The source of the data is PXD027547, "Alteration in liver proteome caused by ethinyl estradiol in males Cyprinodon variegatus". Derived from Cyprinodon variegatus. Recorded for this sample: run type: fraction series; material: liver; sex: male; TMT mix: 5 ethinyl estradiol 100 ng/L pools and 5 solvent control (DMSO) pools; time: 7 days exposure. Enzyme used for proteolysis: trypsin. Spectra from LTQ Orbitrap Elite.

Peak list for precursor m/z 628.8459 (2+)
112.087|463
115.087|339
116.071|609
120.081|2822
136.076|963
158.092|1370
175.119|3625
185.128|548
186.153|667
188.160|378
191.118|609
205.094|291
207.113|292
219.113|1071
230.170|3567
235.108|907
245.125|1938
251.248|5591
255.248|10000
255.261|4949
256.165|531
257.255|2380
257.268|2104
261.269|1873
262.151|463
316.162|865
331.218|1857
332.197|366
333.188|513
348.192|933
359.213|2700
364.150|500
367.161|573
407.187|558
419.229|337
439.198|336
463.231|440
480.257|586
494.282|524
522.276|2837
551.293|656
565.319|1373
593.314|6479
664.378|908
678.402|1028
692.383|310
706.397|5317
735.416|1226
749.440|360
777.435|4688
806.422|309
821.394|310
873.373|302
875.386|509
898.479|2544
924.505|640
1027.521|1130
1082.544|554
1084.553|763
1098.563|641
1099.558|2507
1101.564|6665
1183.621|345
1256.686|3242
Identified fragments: 175.12 is y1 +R, 262.15 is y2 +S, 333.19 is y3 +A, 480.26 is y4 +F, 551.29 is y5 +A, 664.38 is y6 +L, 735.42 is y7 +A, 898.48 is y8 +Y, 359.21 is b1 +(tmt)-E, 522.28 is b2 +Y, 593.31 is b3 +A, 706.40 is b4 +L, 777.44 is b5 +A, 924.51 is b6 +F, 158.09 is y1-NH3, 245.13 is y2-NH3, 316.16 is y3-NH3, 463.23 is y4-NH3, 331.22 is a1, 494.28 is a2, 565.32 is a3, 678.40 is a4, 749.44 is a5, 1256.69 is precursor, 185.13 is int(AL), 191.12 is int(AF-CO), 207.11 is int(YA-CO), 219.11 is int(AF), 235.11 is int(YA), 256.17 is int(ALA), 332.20 is int(LAF), 348.19 is int(YAL), 419.23 is int(YALA), 112.09 is imm. R-NH3, 120.08 is imm. F, 136.08 is imm. Y, 230.17 is intact tag
Sequences that fit:
* (tmt)-EYALAFASR (very strong)
Modified residues: a TMT 6/10/11-plex tag on the N-terminus; Chemical formula: C55[13C]4H90N13[15N]O16; Calculated mass: 1255.6764 Da; Precursor mass error: +0.7 ppm; Explained intensity: 57%; Protein match: Peroxisomal multifunctional enzyme type 2 (A0A3Q2GPE7); Species: Cyprinodon variegatus; Residues the ladder does not order: none